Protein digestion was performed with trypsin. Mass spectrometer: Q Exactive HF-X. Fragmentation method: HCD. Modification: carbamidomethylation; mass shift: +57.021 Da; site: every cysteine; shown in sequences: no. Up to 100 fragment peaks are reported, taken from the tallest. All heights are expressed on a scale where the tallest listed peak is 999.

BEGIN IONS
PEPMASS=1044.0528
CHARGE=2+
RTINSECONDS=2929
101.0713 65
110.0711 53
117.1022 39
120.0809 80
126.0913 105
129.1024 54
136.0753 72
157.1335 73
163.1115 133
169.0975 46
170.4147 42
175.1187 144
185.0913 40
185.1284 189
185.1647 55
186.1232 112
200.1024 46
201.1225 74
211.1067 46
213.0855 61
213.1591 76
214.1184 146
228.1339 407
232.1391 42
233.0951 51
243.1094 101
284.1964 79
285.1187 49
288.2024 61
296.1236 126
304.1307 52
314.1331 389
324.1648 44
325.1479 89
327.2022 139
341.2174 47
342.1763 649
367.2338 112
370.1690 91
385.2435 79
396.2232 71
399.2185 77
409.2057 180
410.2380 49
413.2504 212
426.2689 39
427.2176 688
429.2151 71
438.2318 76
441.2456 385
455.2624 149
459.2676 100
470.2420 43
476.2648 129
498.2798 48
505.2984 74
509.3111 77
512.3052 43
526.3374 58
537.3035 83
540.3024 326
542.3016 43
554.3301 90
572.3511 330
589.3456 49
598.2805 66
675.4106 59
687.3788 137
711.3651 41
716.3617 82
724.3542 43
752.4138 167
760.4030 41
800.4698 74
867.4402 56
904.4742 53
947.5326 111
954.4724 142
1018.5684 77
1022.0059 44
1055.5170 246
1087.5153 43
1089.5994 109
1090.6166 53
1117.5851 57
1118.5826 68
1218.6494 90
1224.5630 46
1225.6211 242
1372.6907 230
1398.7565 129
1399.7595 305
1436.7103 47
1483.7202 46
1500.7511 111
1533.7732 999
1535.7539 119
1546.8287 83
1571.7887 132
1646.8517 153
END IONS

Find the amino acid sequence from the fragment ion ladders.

A neutral mass of 2086.091 Da follows from the precursor at m/z 1044.0528 with charge 2+.

Here is the y series, read from the C-terminus and starting from water plus a proton (19.018):
y1 175.1187: +156.1009 = R
y2 232.1391: +57.0204 = G
y4 459.2676: +227.1285 = a gap, perhaps A + R, or L/I + N, or Q + V
y5 572.3511: +113.0835 = L/I
y6 687.3788: +115.0277 = D
y7 800.4698: +113.0910 = L/I
y8 947.5326: +147.0628 = F
y9 1018.5684: +71.0358 = A
y10 1089.5994: +71.0310 = A
y11 1218.6494: +129.0500 = E
y13 1436.7103: +218.0609 = a gap, perhaps A + M(+15.99), or M + S
y14 1533.7732: +97.0629 = P
y15 1646.8517: +113.0785 = L/I
Between the last y ion and the whole peptide (MH+): 440.25 = residues not identified by this step

b ions, from the N-terminus, starting at a proton (1.007):
b2 228.1339: +227.1266 = a gap, perhaps A + R, or L/I + N, or Q + V
b3 342.1763: +114.0424 = N
b4 441.2456: +99.0693 = V
b5 554.3301: +113.0845 = L/I

So far the sequence reads [227.1266]NVLP[218.0609]EAAFLDL[227.1285]GR, with masses in place of the unread parts. Mass does not tell L from I, so L stands for either.

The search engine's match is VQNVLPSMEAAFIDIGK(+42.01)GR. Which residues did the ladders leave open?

Gap 227.1266 -> VQ (227.127)
Gap 218.0609 -> SM (218.073)
Gap 227.1285 -> GK(+42.01) (227.127)
The whole peptide comes to 2086.088 Da, against 2086.091 measured.

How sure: 99%
Peak labels: imm Q = 101.0713 | imm F = 120.0809 | imm K(ac)-17 = 126.0913 | y_1 = 175.1187 | b_2-17 = 211.1067 | b_2 = 228.1339 | y_2 = 232.1391 | b_3-18 = 324.1648 | b_3-17 = 325.1479 | int(NVL) = 327.2022 | int(IGK(+42.01)) = 341.2174 | b_3 = 342.1763 | a_4 = 413.2504 | int(LPSM) = 429.2151 | b_4 = 441.2456 | int(QNVL) = 455.2624 | y_4 = 459.2676 | a_5 = 526.3374 | b_5-17 = 537.3035 | b_5 = 554.3301 | y_5 = 572.3511 | y_6 = 687.3788 | y_7 = 800.4698 | y_8 = 947.5326 | y_9 = 1018.5684 | y_10 = 1089.5994 | y_11 = 1218.6494 | y_13 = 1436.7103 | y_14 = 1533.7732 | y_15 = 1646.8517